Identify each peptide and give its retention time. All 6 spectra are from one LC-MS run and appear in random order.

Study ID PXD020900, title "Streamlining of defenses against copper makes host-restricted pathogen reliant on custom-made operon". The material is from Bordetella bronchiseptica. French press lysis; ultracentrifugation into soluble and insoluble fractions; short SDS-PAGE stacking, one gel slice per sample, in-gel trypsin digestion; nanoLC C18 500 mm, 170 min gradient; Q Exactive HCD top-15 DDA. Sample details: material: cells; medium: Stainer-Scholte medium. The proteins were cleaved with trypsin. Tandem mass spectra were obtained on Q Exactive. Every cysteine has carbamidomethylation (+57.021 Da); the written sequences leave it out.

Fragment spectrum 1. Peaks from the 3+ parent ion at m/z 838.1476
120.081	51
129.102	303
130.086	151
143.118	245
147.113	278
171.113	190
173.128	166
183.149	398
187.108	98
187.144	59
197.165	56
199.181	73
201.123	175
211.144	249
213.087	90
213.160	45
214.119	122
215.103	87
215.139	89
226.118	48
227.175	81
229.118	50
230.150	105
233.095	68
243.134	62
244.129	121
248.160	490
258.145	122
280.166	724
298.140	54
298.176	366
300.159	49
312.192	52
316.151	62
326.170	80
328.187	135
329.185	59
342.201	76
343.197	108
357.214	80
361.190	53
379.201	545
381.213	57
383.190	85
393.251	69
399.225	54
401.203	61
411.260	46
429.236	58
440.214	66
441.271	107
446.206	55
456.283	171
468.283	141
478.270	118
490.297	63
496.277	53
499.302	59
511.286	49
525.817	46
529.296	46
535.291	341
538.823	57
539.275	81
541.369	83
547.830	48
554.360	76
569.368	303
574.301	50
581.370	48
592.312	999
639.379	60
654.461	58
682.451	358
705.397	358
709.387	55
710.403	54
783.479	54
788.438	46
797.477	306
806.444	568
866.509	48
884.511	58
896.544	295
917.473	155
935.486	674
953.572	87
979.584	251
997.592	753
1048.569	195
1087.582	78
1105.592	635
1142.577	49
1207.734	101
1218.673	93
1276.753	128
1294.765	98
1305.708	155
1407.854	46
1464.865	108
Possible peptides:
  KDVLLLDVTPLSLGIETLGGVMTK (0.99)
Fragment ions: 592.31 = y6; 997.59 = b9; 280.17 = int(VTP-H2O); 935.49 = y9; 1105.59 = y11; 806.44 = y8; 379.20 = y3; 248.16 = y2; 183.15 = int(PL-CO); 298.18 = int(VTP); 682.45 = b6; 705.40 = y7; 535.29 = y5; 797.48 = b7; 569.37 = b5; 129.10 = y1-H2O; 896.54 = b8; 147.11 = y1; 979.58 = b9-H2O; 211.14 = int(PL); 143.12 = int(LG-CO); 1048.57 = y10; 171.11 = int(LG); 201.12 = int(VT); 456.28 = b4; 173.13 = int(VT-CO); 1305.71 = y13; 917.47 = y9-H2O; 130.09 = y1-NH3; 468.28 = int(PLSLG); 328.19 = int(DVL); 1276.75 = b12-H2O; 258.15 = int(SLG); 214.12 = int(GGV); 244.13 = b2; 478.27 = y4; 1464.87 = b14; 343.20 = b3; 441.27 = int(DVLL); 230.15 = y2-H2O; 1207.73 = b11; 187.11 = int(DV-CO); 1294.77 = b12; 1218.67 = y12; 215.14 = int(TL); 215.10 = int(DV); 541.37 = a5; 227.18 = int(LL); 326.17 = b3-NH3; 1087.58 = y11-H2O; 342.20 = int(LLD); 199.18 = int(LL-CO); 233.10 = int(MT); 490.30 = b9-H2O²⁺; 243.13 = int(IE); 316.15 = int(DVT); 401.20 = int(GIET); 187.14 = int(TL-CO); 499.30 = b9²⁺; 429.24 = int(LDVT); 538.82 = b10-H2O²⁺; 298.14 = int(DVT-H2O); 399.23 = int(TPLS); 361.19 = y3-H2O; 312.19 = int(TPL); 229.12 = int(LD); 574.30 = y6-H2O; 226.12 = b2-H2O; 547.83 = b10²⁺; 581.37 = int(PLSLGI); 1407.85 = b13; 788.44 = y8-H2O; 411.26 = int(VTPL); 213.16 = int(VL)
Recorded at 189.1 min

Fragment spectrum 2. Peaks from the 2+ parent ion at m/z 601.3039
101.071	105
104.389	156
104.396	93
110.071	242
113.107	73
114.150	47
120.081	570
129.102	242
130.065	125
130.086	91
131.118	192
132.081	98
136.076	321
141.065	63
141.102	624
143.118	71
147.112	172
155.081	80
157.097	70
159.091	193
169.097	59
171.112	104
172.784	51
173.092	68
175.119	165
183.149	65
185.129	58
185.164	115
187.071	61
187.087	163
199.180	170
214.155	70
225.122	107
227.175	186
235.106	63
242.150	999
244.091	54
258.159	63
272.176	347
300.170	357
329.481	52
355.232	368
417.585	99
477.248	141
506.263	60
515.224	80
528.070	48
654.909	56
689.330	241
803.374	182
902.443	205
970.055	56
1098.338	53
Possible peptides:
  LWVNPDCGLK (0.99)
Fragment ions: 300.17 = b2; 272.18 = a2; 129.10 = y1-H2O; 689.33 = y6; 902.44 = y8; 159.09 = W immonium; 803.37 = y7; 147.11 = y1; 477.25 = y4; 130.09 = y1-NH3
Recorded at 141.8 min

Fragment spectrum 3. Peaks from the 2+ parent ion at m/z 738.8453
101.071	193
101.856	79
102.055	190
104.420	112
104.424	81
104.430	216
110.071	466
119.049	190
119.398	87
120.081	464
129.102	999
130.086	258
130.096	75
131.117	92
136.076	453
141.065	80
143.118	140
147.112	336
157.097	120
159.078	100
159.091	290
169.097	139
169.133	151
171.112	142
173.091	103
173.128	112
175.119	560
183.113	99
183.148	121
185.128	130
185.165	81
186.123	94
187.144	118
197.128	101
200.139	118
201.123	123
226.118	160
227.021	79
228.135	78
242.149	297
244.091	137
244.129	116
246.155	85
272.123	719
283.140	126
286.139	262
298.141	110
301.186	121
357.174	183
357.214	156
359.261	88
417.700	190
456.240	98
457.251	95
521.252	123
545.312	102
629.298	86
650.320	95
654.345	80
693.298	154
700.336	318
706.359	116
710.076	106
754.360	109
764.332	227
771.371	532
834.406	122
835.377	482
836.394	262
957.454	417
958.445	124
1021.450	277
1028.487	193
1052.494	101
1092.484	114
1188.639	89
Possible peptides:
  VGDLAWAAGDM(ox)QAR (0.99)
Fragment ions: 129.10 = a2; 272.12 = b3; 175.12 = y1; 771.37 = y8-CH4SO; 835.38 = y8; 957.45 = y9-CH4SO; 700.34 = y7-CH4SO; 159.09 = W immonium; 1021.45 = y9; 286.14 = int(GDL); 764.33 = y7; 101.07 = Q immonium; 1028.49 = y10-CH4SO; 357.17 = int(GDLA); 693.30 = y6; 244.09 = int(AGD); 521.25 = y4; 157.10 = b2; 244.13 = a3; 1092.48 = y10; 456.24 = b5; 457.25 = y4-CH4SO; 629.30 = y6-CH4SO; 246.16 = y2
Recorded at 129.4 min

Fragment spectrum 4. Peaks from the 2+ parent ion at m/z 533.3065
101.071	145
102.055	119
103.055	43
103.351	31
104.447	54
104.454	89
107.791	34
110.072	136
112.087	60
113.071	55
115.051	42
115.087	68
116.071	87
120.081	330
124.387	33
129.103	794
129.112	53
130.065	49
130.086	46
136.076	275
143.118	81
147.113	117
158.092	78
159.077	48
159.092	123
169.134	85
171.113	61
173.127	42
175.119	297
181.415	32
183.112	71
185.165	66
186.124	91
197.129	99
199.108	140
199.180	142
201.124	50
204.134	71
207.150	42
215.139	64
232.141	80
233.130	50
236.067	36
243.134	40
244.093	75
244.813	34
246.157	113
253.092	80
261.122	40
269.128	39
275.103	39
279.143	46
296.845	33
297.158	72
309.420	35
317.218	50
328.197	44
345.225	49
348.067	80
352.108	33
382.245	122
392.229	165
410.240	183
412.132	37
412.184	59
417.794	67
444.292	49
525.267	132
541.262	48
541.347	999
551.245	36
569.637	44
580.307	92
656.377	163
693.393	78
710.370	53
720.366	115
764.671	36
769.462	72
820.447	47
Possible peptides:
  (pyro)-QGKLDPVIGR (0.99)
Fragment ions: 541.35 = y5; 175.12 = y1; 410.24 = b4; 392.23 = b4-H2O; 656.38 = y6; 101.07 = Q immonium; 525.27 = b5; 382.25 = a4; 232.14 = y2; 158.09 = y1-NH3; 297.16 = b3; 769.46 = y7; 112.09 = R-NH3 immonium; 129.11 = R immonium; 444.29 = y4; 345.23 = y3; 279.14 = b3-H2O; 328.20 = y3-NH3
Recorded at 107.8 min

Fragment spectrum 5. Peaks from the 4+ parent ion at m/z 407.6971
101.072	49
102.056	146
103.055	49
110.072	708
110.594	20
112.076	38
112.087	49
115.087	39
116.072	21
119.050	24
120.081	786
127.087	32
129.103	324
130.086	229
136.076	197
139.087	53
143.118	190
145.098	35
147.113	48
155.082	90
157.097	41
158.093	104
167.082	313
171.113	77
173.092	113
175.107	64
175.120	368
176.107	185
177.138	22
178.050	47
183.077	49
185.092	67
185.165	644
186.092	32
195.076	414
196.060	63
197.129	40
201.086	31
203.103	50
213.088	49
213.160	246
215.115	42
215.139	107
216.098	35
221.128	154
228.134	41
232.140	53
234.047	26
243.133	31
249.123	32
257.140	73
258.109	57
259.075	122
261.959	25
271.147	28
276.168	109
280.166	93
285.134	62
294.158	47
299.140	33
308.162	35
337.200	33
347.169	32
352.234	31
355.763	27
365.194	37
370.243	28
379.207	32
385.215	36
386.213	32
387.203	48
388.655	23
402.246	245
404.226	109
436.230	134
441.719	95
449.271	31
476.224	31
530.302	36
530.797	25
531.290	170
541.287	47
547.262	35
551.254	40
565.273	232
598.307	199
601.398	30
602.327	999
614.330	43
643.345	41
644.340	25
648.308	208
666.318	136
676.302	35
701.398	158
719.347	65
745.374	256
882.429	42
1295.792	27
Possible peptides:
  EM(ox)LEAGVHFGHQTR (0.99)
Fragment ions: 120.08 = F immonium; 110.07 = H immonium; 175.12 = y1; 745.37 = y6; 598.31 = y5; 102.06 = a1; 259.08 = b2-H2O; 276.17 = y2; 404.23 = y3; 158.09 = y1-NH3; 441.72 = y7²⁺; 258.11 = int(EAG); 101.07 = Q immonium; 112.09 = R-NH3 immonium; 213.09 = b2-CH4SO; 387.20 = y3-NH3; 541.29 = y4; 294.16 = int(GVH); 882.43 = y7; 228.13 = int(AGV); 365.19 = int(AGVH); 386.21 = y3-H2O; 271.15 = y4²⁺
Recorded at 66.5 min

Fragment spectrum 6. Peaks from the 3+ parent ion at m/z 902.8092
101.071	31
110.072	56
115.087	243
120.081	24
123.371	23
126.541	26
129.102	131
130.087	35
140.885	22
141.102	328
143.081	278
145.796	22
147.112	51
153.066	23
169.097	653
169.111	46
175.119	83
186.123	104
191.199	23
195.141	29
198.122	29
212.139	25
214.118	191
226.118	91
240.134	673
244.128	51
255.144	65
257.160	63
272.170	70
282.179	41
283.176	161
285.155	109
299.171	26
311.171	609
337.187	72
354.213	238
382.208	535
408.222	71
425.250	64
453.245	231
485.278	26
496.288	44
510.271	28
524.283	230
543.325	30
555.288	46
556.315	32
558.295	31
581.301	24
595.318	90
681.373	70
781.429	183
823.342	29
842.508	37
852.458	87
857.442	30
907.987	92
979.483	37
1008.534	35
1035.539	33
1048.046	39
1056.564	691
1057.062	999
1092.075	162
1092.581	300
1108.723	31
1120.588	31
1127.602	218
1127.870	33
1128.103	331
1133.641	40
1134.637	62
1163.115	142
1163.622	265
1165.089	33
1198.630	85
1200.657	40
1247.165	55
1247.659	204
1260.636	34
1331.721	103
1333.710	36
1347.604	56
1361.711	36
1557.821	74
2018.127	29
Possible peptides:
  AAAPAAAAPAETRPEPTPALAPQAAAAPR (0.90)
Fragment ions: 1057.06 = y21²⁺ iso1; 1056.56 = y21²⁺; 240.13 = int(AAP); 169.10 = int(AP); 311.17 = b4; 382.21 = b5; 1128.10 = y23²⁺ iso1; 141.10 = int(AP-CO); 1092.58 = y22²⁺ iso1; 143.08 = b2; 1163.62 = y24²⁺ iso1; 115.09 = a2; 354.21 = a5; 453.25 = b6; 524.28 = b7; 1127.60 = y23²⁺; 214.12 = b3; 781.43 = y8; 1092.08 = y22²⁺; 283.18 = a4; 1163.12 = y24²⁺; 285.16 = int(AAAA); 186.12 = a3; 1331.72 = y14; 907.99 = y18²⁺; 226.12 = int(PQ); 595.32 = b8; 852.46 = y9; 1198.63 = y25²⁺; 175.12 = y1; 1557.82 = y16; 272.17 = y2; 255.14 = y2-NH3; 425.25 = a6; 1247.17 = y26²⁺; 555.29 = int(PAETR); 496.29 = a7; 282.18 = int(PAL); 1133.64 = y12; 1048.05 = y21-NH3²⁺; 556.32 = y6; 101.07 = Q immonium; 198.12 = int(PQ-CO); 485.28 = y5
Recorded at 129.8 min